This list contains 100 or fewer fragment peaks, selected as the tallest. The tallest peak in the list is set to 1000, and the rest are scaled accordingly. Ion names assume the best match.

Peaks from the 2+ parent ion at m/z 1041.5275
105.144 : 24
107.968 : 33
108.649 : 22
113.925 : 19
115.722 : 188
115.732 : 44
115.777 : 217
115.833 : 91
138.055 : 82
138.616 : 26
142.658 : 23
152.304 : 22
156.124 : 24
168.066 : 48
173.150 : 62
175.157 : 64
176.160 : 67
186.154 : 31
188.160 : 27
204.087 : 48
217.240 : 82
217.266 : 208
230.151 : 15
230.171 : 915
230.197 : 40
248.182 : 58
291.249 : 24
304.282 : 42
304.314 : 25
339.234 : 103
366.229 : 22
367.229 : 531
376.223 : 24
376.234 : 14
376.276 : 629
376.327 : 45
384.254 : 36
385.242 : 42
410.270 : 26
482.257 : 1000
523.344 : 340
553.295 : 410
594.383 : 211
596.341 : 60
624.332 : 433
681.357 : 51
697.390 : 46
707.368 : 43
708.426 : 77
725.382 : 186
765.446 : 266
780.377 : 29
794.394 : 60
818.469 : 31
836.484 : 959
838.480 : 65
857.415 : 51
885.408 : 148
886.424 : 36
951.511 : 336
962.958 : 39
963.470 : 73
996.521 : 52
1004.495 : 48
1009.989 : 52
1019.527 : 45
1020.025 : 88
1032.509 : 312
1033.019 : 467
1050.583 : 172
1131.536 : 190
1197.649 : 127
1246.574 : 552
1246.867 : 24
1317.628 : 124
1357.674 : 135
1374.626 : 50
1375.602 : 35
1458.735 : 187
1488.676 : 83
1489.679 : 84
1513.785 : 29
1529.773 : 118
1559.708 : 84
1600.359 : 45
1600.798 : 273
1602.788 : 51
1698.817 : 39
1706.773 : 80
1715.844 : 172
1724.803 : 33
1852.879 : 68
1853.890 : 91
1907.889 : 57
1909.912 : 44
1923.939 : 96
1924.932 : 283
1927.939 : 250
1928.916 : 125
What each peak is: 376.276 -> y1 +K[TMT6plex], 523.344 -> y2 +F, 594.383 -> y3 +A, 708.426 -> y4 +N, 765.446 -> y5 +G, 836.484 -> y6 +A, 951.511 -> y7 +D, 1050.583 -> y8 +V, 1197.649 -> y9 +F, 1357.674 -> y10 +C[Carbamidomethyl], 1458.735 -> y11 +T, 1529.773 -> y12 +A, 1600.798 -> y13 +A, 1715.844 -> y14 +D, 367.229 -> b1 +[TMT6plex]-H, 482.257 -> b2 +D, 553.295 -> b3 +A, 624.332 -> b4 +A, 725.382 -> b5 +T, 885.408 -> b6 +C[Carbamidomethyl], 1131.536 -> b8 +FV, 1246.574 -> b9 +D, 1374.626 -> b11 +AG, 1488.676 -> b12 +N, 1559.708 -> b13 +A, 1706.773 -> b14 +F, 1698.817 -> y14-NH3, 707.368 -> b5-H2O, 339.234 -> a1, 596.341 -> a4, 857.415 -> a6, 1033.019 -> prec-NH3^2, 230.171 -> whole tag, 1489.679 -> b12 iso1
Putative peptide: [TMT6plex]-HDAATC[Carbamidomethyl]FVDAGNAFK[TMT6plex] (99%)
PTMs: a TMT 6/10/11-plex tag on the N-terminus, carbamidomethylation on C6 and a TMT 6/10/11-plex tag on K15 | Elemental formula: C86[13C]8H142N22[15N]2O27S | Theoretical neutral mass: 2081.0406 Da | Explained intensity: 69% | Cleavages seen: 14 of 14 | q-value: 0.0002 | Source protein: Alpha-soluble NSF attachment protein (Napa, P54921) | Residues: 79-93 | Taxon: Rattus norvegicus

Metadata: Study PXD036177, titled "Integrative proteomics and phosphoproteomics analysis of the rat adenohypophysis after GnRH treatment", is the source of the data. Organism of origin: Rattus norvegicus. The sample: material: adenohypophysis; multiplexed conditions: negative control and GnRH (gonadorelin) treated. Digest: trypsin. For these measurements the instrument was Q Exactive HF and fragmentation was done by HCD.